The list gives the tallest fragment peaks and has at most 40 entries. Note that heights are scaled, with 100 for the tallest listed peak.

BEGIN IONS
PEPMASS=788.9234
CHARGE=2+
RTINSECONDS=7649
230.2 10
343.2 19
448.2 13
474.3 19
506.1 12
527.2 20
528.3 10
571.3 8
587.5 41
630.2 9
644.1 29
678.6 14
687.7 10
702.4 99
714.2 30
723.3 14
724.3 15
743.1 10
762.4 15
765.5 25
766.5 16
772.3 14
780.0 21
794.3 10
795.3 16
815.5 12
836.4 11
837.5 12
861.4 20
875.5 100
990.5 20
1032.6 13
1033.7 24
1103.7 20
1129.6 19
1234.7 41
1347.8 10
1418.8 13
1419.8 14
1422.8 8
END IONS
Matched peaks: {"y3": 448.2, "y6": 762.4, "y7": 875.5, "y8": 990.5, "y9": 1103.7, "y10": 1234.7, "b1": 343.2, "b2": 474.3, "b3": 587.5, "b4": 702.4, "b5": 815.5, "b8": 1129.6, "precursor-18^2": 780.0}
Sequence: [TMT6plex]-IMIDLGQELC[Carbamidomethyl]R
Estimated probability: 99%
Precursor mass error: +0.4 ppm; Cleavages seen: 6 of 10; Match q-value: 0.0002; Source protein: Phosphoenolpyruvate synthase (PAPYR_7372, A0ABQ8UFK7); Observed mass: 1575.832 Da

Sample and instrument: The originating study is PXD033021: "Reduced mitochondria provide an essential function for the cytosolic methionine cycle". Taxon: Paratrimastix pyriformis. Recorded for this sample: material: cells; tmt channels: differential centrifugation subcellular fractions (LOPIT). Digestion of the proteins employed trypsin. Spectra from Orbitrap Fusion, fragmentation method CID. MS2 resolution: low (0.5 m/z tolerance).